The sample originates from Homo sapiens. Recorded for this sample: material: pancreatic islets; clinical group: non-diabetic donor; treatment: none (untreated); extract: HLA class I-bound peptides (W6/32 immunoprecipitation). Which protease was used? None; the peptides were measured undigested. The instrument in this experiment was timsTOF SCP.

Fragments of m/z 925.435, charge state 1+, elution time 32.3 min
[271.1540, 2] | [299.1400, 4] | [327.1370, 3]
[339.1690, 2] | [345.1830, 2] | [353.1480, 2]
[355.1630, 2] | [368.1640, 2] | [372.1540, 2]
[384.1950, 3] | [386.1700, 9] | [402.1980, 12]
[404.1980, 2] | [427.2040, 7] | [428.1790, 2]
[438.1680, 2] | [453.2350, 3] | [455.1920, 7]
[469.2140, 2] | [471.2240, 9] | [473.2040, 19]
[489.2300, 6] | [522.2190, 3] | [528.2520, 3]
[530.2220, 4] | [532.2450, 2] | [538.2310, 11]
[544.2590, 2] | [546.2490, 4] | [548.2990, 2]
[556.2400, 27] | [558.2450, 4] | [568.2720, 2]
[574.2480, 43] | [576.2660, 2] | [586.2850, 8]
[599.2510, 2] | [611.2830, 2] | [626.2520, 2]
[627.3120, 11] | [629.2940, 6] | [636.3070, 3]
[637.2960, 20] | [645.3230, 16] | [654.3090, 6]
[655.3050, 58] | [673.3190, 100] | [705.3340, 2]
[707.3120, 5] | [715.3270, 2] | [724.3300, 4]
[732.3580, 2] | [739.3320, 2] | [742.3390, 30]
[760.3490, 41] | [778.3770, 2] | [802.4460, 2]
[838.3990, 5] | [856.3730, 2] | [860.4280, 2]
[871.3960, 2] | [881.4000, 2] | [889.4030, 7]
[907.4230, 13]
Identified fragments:
y_4	453.24
y_7	654.31
y_9	838.40
b_5	386.17
b_6	473.20
b_7	574.25
b_8	673.32
b_9	760.35
y_7-H2O	636.31
b_5-H2O	368.16
b_6-H2O	455.19
b_7-H2O	556.24
b_8-H2O	655.31
b_9-H2O	742.34
a_7	546.25
a_8	645.32
a_9	732.36
parent-H2O	907.42
int. PSGG	299.14
int. GSTV	345.18
Possible identities:
* SPSGGSTVSF | very high, 99%
Chemical formula: C39H60N10O16
Calculated monoisotopic mass: 924.4189 Da
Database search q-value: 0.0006
Order not shown by the fragments: P2-S3